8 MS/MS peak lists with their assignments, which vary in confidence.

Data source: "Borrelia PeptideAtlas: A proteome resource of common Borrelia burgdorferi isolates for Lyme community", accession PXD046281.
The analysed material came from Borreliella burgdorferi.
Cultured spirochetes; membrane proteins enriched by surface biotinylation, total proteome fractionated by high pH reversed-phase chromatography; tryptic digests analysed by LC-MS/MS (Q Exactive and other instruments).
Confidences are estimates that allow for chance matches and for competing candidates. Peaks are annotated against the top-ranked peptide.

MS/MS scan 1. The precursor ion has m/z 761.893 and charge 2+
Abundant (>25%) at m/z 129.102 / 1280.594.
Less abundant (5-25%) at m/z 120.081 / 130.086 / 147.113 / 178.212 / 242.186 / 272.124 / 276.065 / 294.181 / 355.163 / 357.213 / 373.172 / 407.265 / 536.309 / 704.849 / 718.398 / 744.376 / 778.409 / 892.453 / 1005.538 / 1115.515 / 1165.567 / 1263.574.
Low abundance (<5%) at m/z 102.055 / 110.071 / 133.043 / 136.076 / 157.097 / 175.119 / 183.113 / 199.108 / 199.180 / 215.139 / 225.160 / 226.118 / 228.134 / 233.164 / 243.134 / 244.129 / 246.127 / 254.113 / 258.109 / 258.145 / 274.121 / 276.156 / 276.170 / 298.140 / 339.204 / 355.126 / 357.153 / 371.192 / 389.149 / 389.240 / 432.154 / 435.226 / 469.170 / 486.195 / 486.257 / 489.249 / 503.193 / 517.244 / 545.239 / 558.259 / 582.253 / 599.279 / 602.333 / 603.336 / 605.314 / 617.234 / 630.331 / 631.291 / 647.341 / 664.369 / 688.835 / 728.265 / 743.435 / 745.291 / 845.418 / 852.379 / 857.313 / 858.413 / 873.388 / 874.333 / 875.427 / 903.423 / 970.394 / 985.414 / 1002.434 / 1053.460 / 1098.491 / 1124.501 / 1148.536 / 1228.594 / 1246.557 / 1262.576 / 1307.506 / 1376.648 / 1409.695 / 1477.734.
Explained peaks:
* 147.113 = y(1)
* 294.181 = y(2)
* 407.265 = y(3)
* 536.309 = y(4)
* 664.369 = y(5)
* 778.409 = y(6)
* 892.453 = y(7)
* 1005.538 = y(8)
* 1165.567 = y(9)
* 1280.594 = y(10)
* 704.849 = y(11) 2+
* 242.186 = b(2)
* 357.213 = b(3)
* 517.244 = b(4)
* 630.331 = b(5)
* 744.376 = b(6)
* 858.413 = b(7)
* 1115.515 = b(9)
* 558.259 = b(9) 2+
* 1228.594 = b(10)
* 129.102 = y(1)-H2O
* 130.086 = y(1)-NH3
* 276.170 = y(2)-H2O
* 647.341 = y(5)-NH3
* 875.427 = y(7)-NH3
* 1148.536 = y(9)-NH3
* 1262.576 = y(10)-H2O
* 1263.574 = y(10)-NH3
* 225.160 = b(2)-NH3
* 339.204 = b(3)-H2O
* 1098.491 = b(9)-NH3
* 489.249 = a(4)
* 602.333 = a(5)
* 215.139 = EL-CO internal
* 228.134 = IN internal
* 243.134 = EL internal
* 244.129 = KD internal
* 246.127 = C(+57.02)I-CO internal
* 258.109 = QE internal
* 274.121 = C(+57.02)I internal
* 276.065 = DC(+57.02) internal
* 357.153 = NNQ internal
* 371.192 = QEL internal
* 389.149 = DC(+57.02)I internal
* 486.195 = NNQE internal
* 503.193 = DC(+57.02)IN internal
* 102.055 = imm E
* 120.081 = imm F
* 133.043 = imm C(cam)
* 603.336 = a(5) M+1
Leading candidate: IKDC(+57.02)INNQELFK as its M+1 isotope
How sure: almost certain, 99%
Calculated monoisotopic mass: 1520.7657 Da | Stretches of unproven order: none

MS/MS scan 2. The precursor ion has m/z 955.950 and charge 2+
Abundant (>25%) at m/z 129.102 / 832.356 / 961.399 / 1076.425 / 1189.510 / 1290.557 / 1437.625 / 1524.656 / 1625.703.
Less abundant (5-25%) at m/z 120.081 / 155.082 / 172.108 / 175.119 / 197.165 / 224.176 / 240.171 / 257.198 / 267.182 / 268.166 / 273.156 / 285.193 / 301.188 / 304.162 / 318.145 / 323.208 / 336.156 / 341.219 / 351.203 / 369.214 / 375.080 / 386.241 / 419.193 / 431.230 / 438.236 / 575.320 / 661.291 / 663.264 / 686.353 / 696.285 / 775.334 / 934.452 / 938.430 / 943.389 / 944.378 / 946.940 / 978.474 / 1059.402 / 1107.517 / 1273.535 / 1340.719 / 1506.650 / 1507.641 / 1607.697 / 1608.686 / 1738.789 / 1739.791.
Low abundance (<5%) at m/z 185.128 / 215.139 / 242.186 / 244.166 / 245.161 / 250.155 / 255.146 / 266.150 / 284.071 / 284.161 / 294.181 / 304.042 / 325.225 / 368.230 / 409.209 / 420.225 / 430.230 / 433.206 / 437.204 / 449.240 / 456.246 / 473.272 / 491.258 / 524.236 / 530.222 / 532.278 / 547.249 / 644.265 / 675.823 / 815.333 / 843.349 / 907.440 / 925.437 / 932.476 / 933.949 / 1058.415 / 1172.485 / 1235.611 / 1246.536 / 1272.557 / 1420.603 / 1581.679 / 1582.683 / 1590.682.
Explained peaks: nothing assigned
Leading candidate: unknown

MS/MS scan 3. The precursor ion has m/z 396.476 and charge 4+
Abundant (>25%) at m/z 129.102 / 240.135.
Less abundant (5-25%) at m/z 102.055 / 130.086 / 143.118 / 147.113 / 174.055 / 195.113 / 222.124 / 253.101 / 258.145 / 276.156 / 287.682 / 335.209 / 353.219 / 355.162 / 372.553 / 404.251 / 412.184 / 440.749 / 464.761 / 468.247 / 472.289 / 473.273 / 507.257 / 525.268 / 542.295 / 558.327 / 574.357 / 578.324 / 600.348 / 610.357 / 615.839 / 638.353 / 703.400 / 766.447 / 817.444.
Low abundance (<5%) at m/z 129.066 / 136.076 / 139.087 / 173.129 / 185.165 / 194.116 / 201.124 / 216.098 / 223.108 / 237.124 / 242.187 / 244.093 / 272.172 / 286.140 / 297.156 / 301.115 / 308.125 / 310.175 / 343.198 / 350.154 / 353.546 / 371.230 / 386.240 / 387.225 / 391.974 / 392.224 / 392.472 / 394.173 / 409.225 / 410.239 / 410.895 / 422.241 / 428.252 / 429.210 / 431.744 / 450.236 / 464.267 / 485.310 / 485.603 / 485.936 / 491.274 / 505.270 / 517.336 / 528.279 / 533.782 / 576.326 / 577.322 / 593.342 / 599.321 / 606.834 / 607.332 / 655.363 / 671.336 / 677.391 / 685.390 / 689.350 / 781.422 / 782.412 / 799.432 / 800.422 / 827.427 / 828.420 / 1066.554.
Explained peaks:
* 147.113 = y(1)
* 276.156 = y(2)
* 404.251 = y(3)
* 517.336 = y(4)
* 410.895 = y(9) 3+
* 240.135 = b(2)
* 353.219 = b(3)
* 129.102 = y(1)-H2O
* 130.086 = y(1)-NH3
* 258.145 = y(2)-H2O
* 386.240 = y(3)-H2O
* 387.225 = y(3)-NH3
* 194.116 = y(3)-NH3 2+
* 222.124 = b(2)-H2O
* 223.108 = b(2)-NH3
* 335.209 = b(3)-H2O
* 391.974 = precursor-H2O 4+
* 371.230 = IKE internal
* 102.055 = imm E
* 136.076 = imm Y
* 392.224 = precursor-H2O 4+ M+1
* 392.472 = precursor-H2O 4+ M+2
Leading candidate: (-18.01)-EKIPLIY(+79.97)FIKEK
How sure: highly likely, 90%
Calculated monoisotopic mass: 1581.8572 Da | Stretches of unproven order: E1-K2, P4-F8

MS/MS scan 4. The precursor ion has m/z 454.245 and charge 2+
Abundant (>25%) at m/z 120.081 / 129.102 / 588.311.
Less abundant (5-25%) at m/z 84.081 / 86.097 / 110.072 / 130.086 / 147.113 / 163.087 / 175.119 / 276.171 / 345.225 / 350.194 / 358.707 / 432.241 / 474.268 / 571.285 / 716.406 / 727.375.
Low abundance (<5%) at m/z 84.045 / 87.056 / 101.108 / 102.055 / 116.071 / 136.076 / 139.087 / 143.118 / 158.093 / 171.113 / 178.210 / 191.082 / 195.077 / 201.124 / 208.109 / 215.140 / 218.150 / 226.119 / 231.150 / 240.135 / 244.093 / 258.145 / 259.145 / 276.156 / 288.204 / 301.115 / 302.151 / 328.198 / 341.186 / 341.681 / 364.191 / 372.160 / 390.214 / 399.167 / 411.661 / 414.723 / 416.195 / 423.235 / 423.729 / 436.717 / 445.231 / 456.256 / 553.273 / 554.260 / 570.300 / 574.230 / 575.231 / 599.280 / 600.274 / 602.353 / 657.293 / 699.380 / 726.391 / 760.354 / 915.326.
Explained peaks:
* 175.119 = y(1)
* 288.204 = y(2)
* 345.225 = y(3)
* 474.268 = y(4)
* 588.311 = y(5)
* 716.406 = y(6)
* 358.707 = y(6) 2+
* 158.093 = y(1)-NH3
* 328.198 = y(3)-NH3
* 456.256 = y(4)-H2O
* 570.300 = y(5)-H2O
* 571.285 = y(5)-NH3
* 699.380 = y(6)-NH3
* 350.194 = y(6)-NH3 2+
* 600.274 = b(5)-H2O
* 143.118 = GI-CO internal
* 171.113 = GI internal
* 244.093 = NE internal
* 301.115 = NEG internal
* 84.045 = imm E-H2O
* 84.081 = imm K-NH3
* 86.097 = imm L/I
* 87.056 = imm N
* 101.108 = imm K
* 102.055 = imm E
* 120.081 = imm F
Leading candidate: (+42.01)-FKNEGIR as its M+2 isotope
How sure: highly likely, 90%
Calculated monoisotopic mass: 904.4767 Da | Stretches of unproven order: none

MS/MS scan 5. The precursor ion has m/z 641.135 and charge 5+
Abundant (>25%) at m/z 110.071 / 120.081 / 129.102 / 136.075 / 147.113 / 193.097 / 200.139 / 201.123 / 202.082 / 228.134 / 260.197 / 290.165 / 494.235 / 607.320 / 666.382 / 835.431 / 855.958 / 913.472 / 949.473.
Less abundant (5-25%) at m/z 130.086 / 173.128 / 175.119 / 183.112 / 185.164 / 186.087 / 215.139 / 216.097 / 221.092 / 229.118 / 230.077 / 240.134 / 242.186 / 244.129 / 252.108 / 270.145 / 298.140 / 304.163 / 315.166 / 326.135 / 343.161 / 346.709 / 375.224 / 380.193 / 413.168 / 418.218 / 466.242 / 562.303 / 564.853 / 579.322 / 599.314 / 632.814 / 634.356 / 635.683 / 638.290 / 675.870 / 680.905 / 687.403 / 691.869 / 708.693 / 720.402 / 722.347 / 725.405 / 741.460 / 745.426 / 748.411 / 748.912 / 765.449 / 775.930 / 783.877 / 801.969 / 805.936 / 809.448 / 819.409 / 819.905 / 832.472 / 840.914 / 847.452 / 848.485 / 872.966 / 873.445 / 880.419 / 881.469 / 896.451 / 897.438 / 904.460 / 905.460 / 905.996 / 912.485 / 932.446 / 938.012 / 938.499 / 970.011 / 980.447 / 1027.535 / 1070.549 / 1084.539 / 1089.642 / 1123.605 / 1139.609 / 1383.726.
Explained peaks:
* 147.113 = y(1)
* 260.197 = y(2)
* 375.224 = y(3)
* 666.382 = y(5)
* 765.449 = y(6)
* 912.485 = y(7)
* 1139.609 = y(9)
* 634.356 = y(10) 2+
* 691.869 = y(11) 2+
* 748.411 = y(12) 2+
* 855.958 = y(14) 2+
* 913.472 = y(15) 2+
* 970.011 = y(16) 2+
* 1070.549 = y(18) 2+
* 380.193 = b(3)
* 494.235 = b(4)
* 607.320 = b(5)
* 304.163 = b(5) 2+
* 720.402 = b(6)
* 835.431 = b(7)
* 418.218 = b(7) 2+
* 949.473 = b(8)
* 129.102 = y(1)-H2O
* 130.086 = y(1)-NH3
* 242.186 = y(2)-H2O
* 848.485 = y(7)-CH4SO
* 847.452 = y(14)-NH3 2+
* 881.469 = y(15)-CH4SO 2+
* 904.460 = y(15)-H2O 2+
* 938.012 = y(16)-CH4SO 2+
* 932.446 = b(8)-NH3
* 215.139 = a(2)
* 466.242 = a(4)
* 579.322 = a(5)
* 173.128 = LS-CO internal
* 183.112 = LS-H2O internal
* 200.139 = NI-CO internal
* 201.123 = LS internal
* 202.082 = SN internal
* 216.097 = TN internal
* 228.134 = NI internal
* 229.118 = ID internal
* 230.077 = DN internal
* 244.129 = DK internal
* 252.108 = HN internal
* 315.166 = NLS internal
* 343.161 = IDN internal
* 110.071 = imm H
* 136.075 = imm Y
* 748.912 = y(12) 2+ M+1
* 938.499 = y(16)-CH4SO 2+ M+1
Leading candidate: IEHNIIDNLSNLDTNLDKNLM(+15.99)VYKDLK
How sure: almost certain, 99%
Calculated monoisotopic mass: 3200.6387 Da | Stretches of unproven order: I1-H3, S10-N11, T14-N15, N19-L20, Y23-K24

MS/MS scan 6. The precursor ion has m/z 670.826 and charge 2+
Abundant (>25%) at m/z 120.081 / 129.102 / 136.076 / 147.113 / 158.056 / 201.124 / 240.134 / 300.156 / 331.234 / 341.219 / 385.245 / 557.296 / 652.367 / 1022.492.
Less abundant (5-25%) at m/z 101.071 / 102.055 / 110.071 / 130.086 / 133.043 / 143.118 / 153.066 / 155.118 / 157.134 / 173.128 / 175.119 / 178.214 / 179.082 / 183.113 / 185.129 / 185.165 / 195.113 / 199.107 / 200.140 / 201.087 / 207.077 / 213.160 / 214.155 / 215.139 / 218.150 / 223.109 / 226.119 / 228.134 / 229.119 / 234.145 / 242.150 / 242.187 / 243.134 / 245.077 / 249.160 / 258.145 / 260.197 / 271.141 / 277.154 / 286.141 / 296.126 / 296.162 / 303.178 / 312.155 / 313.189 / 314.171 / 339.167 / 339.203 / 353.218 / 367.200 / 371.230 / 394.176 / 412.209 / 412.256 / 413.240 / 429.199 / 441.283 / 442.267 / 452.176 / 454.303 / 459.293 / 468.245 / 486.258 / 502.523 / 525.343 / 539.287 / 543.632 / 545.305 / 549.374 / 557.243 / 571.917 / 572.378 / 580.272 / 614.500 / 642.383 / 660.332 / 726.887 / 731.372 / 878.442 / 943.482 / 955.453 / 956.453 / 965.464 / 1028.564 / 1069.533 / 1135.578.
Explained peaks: nothing assigned
Leading candidate: unidentified

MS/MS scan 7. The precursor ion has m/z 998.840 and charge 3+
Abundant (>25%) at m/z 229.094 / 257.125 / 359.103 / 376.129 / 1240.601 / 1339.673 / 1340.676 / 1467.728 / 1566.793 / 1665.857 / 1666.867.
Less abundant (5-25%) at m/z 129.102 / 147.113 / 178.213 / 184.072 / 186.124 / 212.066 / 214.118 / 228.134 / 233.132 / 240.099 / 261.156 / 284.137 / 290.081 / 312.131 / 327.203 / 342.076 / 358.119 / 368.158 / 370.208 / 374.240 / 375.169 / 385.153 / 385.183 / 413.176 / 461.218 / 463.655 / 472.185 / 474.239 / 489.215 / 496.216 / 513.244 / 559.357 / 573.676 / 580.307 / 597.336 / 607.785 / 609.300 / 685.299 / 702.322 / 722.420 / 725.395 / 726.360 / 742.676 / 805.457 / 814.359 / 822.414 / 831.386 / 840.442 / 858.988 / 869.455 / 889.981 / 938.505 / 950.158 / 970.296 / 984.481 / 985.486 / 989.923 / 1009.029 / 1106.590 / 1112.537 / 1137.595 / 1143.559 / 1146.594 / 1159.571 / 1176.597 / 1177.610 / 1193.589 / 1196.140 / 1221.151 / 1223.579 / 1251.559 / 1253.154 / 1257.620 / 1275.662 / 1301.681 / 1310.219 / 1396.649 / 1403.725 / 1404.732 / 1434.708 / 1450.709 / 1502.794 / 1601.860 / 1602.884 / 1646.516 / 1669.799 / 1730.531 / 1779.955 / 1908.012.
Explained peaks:
* 147.113 = y(1)
* 261.156 = y(2)
* 374.240 = y(3)
* 559.357 = y(5)
* 722.420 = y(6)
* 869.455 = y(7)
* 984.481 = y(8)
* 1112.537 = y(9)
* 1240.601 = y(10)
* 1339.673 = y(11)
* 1467.728 = y(12)
* 1566.793 = y(13)
* 1665.857 = y(14)
* 889.981 = y(15) 2+
* 229.094 = b(2)
* 376.129 = b(3)
* 489.215 = b(4)
* 702.322 = b(6)
* 129.102 = y(1)-H2O
* 805.457 = y(7)-CH4SO
* 1176.597 = y(10)-CH4SO
* 1223.579 = y(10)-NH3
* 1275.662 = y(11)-CH4SO
* 1403.725 = y(12)-CH4SO
* 1450.709 = y(12)-NH3
* 1502.794 = y(13)-CH4SO
* 1601.860 = y(14)-CH4SO
* 1009.029 = y(17)-H2O 2+
* 1137.595 = y(19)-NH3 2+
* 212.066 = b(2)-NH3
* 312.131 = b(3)-CH4SO
* 358.119 = b(3)-H2O
* 359.103 = b(3)-NH3
* 472.185 = b(4)-NH3
* 685.299 = b(6)-NH3
* 461.218 = a(4)
* 327.203 = INV internal
* 370.208 = QQI internal
* 375.169 = NM(+15.99)I internal
* 385.183 = QQQ internal
* 474.239 = M(+15.99)INV internal
* 496.216 = M(+15.99)YGK internal
* 513.244 = QQQQ internal
* 985.486 = y(8) M+1
* 1177.610 = y(10)-CH4SO M+1
* 1340.676 = y(11) M+1
* 1404.732 = y(12)-CH4SO M+1
* 1602.884 = y(14)-CH4SO M+1
* 1666.867 = y(14) M+1
Leading candidate: NNM(+15.99)INVQQQQIVVQVQQDM(+15.99)YGKLNK as its M+2 isotope
How sure: about even, 55%
Lower-ranked matches: NNM(+15.99)INVQ(+0.98)QQQIVVQVQQDM(+15.99)YGKLNK as its M+1 isotope - less likely, 20%; NNM(+15.99)INVQQQQ(+0.98)IVVQVQQDM(+15.99)YGKLNK as its M+1 isotope - less likely, 10%; NNM(+15.99)INVQQQ(+0.98)QIVVQVQQDM(+15.99)YGKLNK as its M+1 isotope - less likely, 5%
The 1 Da shift has two readings: isotope or deamidation.

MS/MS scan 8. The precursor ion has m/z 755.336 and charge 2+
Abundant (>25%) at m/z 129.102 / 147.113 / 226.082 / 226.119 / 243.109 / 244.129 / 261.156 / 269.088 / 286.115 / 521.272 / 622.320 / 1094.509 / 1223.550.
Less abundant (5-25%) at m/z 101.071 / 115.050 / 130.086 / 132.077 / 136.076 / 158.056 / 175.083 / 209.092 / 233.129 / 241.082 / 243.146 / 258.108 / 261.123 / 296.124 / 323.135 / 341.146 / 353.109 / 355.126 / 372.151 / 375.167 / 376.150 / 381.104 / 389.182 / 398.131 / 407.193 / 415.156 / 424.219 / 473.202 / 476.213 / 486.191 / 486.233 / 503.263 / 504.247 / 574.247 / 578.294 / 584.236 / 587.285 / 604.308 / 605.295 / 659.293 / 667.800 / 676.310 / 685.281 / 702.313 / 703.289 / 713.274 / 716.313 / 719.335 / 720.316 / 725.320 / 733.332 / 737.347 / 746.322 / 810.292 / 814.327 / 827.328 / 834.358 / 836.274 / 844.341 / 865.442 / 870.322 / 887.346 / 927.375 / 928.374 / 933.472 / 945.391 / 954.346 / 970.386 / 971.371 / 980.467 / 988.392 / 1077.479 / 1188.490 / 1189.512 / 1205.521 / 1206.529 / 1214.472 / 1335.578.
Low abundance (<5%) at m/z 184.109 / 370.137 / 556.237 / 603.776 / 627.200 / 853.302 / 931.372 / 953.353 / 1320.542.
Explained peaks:
* 147.113 = y(1)
* 261.156 = y(2)
* 424.219 = y(3)
* 521.272 = y(4)
* 622.320 = y(5)
* 737.347 = y(6)
* 865.442 = y(7)
* 980.467 = y(8)
* 1094.509 = y(9)
* 1223.550 = y(10)
* 676.310 = y(11) 2+
* 887.346 = b(7)
* 988.392 = b(8)
* 129.102 = y(1)-H2O
* 130.086 = y(1)-NH3
* 243.146 = y(2)-H2O
* 244.129 = y(2)-NH3
* 407.193 = y(3)-NH3
* 503.263 = y(4)-H2O
* 504.247 = y(4)-NH3
* 604.308 = y(5)-H2O
* 605.295 = y(5)-NH3
* 719.335 = y(6)-H2O
* 720.316 = y(6)-NH3
* 1077.479 = y(9)-NH3
* 1206.529 = y(10)-NH3
* 667.800 = y(11)-NH3 2+
* 258.108 = a(2)
* 746.322 = precursor-NH3 2+
* 233.129 = PY-CO internal
* 261.123 = PY internal
* 372.151 = QEN internal
* 375.167 = PYN internal
* 473.202 = NDKD internal
* 476.213 = TPYN internal
* 101.071 = imm Q
* 136.076 = imm Y
Leading candidate: (+42.01)-N(+0.98)QENDKDTPYNK as its M+1 isotope
How sure: highly likely, 85%
Calculated monoisotopic mass: 1507.6427 Da | Stretches of unproven order: none